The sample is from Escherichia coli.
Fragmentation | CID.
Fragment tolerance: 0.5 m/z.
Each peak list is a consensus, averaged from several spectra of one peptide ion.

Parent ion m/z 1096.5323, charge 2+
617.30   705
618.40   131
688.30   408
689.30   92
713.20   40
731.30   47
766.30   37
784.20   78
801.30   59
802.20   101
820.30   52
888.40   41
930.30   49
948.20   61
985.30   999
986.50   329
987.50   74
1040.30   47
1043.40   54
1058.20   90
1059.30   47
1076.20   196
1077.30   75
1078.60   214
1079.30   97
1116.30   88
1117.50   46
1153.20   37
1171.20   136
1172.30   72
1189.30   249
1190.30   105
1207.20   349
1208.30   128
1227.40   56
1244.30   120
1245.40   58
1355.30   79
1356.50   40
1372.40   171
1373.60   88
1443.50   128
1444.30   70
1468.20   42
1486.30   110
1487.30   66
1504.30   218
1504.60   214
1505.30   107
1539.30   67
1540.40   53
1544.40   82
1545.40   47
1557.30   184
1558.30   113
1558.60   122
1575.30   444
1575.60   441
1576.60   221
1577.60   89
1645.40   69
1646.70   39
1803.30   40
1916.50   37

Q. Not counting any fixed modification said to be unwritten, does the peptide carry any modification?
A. No, nothing to report.

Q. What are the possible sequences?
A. AETSSATTAQQMPSLAPMLEK (prob. 99%)

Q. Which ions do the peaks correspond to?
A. y5 at 617.30 | y5 iso1 at 618.40 | y6 at 688.30 | y6 iso1 at 689.30 | y13-H2O 2+ at 713.20 | y7-NH3 at 784.20 | y7 at 801.30 | b9-H2O at 802.20 | b9 at 820.30 | y8 at 888.40 | b10-H2O at 930.30 | b10 at 948.20 | y9 at 985.30 | b11-H2O at 1058.20 | b11 at 1076.20 | b11 iso1 at 1077.30 | y10 at 1116.30 | y10 iso1 at 1117.50 | b12-H2O at 1189.30 | b12 at 1207.20 | b12 iso1 at 1208.30 | y11-NH3 at 1227.40 | y11 at 1244.30 | y11 iso1 at 1245.40 | y12-NH3 at 1355.30 | y12-NH3 iso1 at 1356.50 | y12 at 1372.40 | y12 iso1 at 1373.60 | y13 at 1443.50 | y13 iso1 at 1444.30 | b15-H2O at 1486.30 | b15 at 1504.30 | y14 at 1544.40 | y14 iso1 at 1545.40 | b16-H2O at 1557.30 | b16-H2O iso1 at 1558.30 | b16-NH3 at 1558.60 | b16 at 1575.30 | y15 at 1645.40 | b19 at 1916.50

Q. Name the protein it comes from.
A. Periplasmic serine endoprotease DegP (degP, P0C0V0), residues 27 to 47.

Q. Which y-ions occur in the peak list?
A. y5, y6, y7, y8, y9, y10, y11, y12, y13, y14 and y15.

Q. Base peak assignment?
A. The peak at m/z 985.30 is the ion y9, which here means the last 9 residues (PSLAPMLEK), charge 1+.

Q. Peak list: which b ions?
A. b9, b10, b11, b12, b15, b16 and b19.